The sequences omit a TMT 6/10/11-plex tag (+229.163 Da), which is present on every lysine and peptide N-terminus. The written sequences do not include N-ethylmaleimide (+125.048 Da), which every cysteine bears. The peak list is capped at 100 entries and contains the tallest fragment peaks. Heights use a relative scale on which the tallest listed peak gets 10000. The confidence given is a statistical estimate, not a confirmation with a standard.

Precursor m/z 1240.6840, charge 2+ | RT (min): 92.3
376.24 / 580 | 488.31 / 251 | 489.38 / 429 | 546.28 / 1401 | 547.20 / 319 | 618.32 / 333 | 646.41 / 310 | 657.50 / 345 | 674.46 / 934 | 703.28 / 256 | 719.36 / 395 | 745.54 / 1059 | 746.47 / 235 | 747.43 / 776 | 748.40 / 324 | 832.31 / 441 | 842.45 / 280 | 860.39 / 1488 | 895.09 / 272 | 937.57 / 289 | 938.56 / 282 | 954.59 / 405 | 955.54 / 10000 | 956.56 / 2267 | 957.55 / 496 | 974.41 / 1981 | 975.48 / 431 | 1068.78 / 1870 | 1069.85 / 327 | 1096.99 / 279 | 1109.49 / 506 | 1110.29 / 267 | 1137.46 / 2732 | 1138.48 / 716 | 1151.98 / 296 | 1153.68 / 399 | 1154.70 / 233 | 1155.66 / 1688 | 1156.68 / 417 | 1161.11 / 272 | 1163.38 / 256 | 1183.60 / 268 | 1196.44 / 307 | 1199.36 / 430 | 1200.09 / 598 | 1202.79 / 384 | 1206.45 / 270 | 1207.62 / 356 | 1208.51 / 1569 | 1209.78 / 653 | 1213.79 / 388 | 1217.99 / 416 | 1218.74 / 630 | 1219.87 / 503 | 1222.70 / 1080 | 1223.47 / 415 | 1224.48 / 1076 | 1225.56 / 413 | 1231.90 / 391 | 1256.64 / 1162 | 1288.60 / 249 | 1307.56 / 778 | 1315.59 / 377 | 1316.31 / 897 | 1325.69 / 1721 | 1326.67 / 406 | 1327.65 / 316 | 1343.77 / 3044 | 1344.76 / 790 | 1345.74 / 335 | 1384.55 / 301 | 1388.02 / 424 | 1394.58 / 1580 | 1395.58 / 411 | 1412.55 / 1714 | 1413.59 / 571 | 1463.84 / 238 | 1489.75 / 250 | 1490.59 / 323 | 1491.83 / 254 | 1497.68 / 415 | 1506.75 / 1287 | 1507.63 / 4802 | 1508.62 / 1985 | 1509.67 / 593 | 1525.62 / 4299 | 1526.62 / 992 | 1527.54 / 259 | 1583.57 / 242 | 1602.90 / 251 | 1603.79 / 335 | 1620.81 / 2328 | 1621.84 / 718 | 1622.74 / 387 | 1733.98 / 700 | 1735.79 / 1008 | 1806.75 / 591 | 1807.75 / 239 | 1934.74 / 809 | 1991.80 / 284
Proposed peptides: {"STCTINYSTSLPLAQGIK": "high"}
PTMs: only the fixed ones
Theoretical neutral mass: 2479.3398 Da
Precursor mass error: +5.5 ppm
Matched intensity: 75%
Bonds covered: 14 of 17
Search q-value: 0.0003
Protein match: Alpha-aminoadipic semialdehyde dehydrogenase (Aldh7a1, Q9DBF1)
Protein's organism: Mus musculus
Neutral mass: 2479.353 Da
Peak assignments: {"376.24": "y1", "489.38": "y2", "546.28": "y3", "674.46": "y4", "745.54": "y5", "955.54": "y7", "1068.78": "y8", "1155.66": "y9", "1256.64": "y10", "1343.77": "y11", "1506.75": "y12", "1620.81": "y13", "1733.98": "y14", "860.39": "b5", "974.41": "b6", "1137.46": "b7", "1224.48": "b8", "1412.55": "b10", "1525.62": "b11", "1622.74": "b12", "1735.79": "b13", "1806.75": "b14", "1991.80": "b16", "937.57": "y7-H2O", "1489.75": "y12-NH3", "1602.90": "y13-H2O", "1603.79": "y13-NH3", "842.45": "b5-H2O", "1206.45": "b8-H2O", "1207.62": "b8-NH3", "1307.56": "b9-H2O", "1394.58": "b10-H2O", "1507.63": "b11-H2O", "618.32": "a3", "719.36": "a4", "832.31": "a5", "1109.49": "a7", "1196.44": "a8", "1384.55": "a10", "1497.68": "a11", "1325.69": "y11-H2O or b9", "547.20": "y3 iso1", "746.47": "y5 iso1", "956.56": "y7 iso1", "975.48": "b6 iso1", "1069.85": "y8 iso1", "1138.48": "b7 iso1", "1156.68": "y9 iso1", "1225.56": "b8 iso1", "1344.76": "y11 iso1", "1413.59": "b10 iso1", "1526.62": "b11 iso1", "1621.84": "y13 iso1", "1807.75": "b14 iso1"}

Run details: The sample derives from Mus musculus. The proteins underwent trypsin digestion. Tandem mass spectra were obtained on LTQ Orbitrap Velos by means of CID fragmentation. Fragment m/z values are accurate only to about 0.5.